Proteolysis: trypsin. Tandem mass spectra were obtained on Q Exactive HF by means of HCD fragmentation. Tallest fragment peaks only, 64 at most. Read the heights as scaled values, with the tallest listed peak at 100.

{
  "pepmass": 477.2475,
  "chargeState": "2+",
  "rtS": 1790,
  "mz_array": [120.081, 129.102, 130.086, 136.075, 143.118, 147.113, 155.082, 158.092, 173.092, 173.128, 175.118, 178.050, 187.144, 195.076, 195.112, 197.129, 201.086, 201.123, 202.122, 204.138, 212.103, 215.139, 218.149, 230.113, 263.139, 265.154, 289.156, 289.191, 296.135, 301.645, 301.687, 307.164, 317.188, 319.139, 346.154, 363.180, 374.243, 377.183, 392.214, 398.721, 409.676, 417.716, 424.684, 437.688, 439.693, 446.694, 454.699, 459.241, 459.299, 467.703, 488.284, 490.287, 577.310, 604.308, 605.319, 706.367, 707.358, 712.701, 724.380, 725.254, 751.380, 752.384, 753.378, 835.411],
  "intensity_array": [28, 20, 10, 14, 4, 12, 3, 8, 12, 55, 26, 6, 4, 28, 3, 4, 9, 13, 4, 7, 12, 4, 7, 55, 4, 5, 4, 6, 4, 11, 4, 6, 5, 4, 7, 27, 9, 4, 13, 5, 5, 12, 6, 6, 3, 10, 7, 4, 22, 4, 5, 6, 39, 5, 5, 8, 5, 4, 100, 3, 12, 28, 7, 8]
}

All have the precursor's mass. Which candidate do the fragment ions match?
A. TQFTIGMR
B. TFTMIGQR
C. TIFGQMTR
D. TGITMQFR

The peptide is TQFTIGMR (A).

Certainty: probable, 85%
Fragment ions: {"imm(F)": 120.081, "y1-NH3+": 158.092, "y1+": 175.118, "int TI-CO": 187.144, "int TI-H2O": 197.129, "b2-H2O+": 212.103, "int TI": 215.139, "b2+": 230.113, "y5++": 289.156, "y3-NH3+": 346.154, "y3+": 363.180, "b3+": 377.183, "y7-H2O++": 417.716, "y4-NH3+": 459.241, "y5+": 577.310, "y6-H2O+": 706.367, "y6-NH3+": 707.358, "y6+": 724.380, "y7-NH3+": 835.411}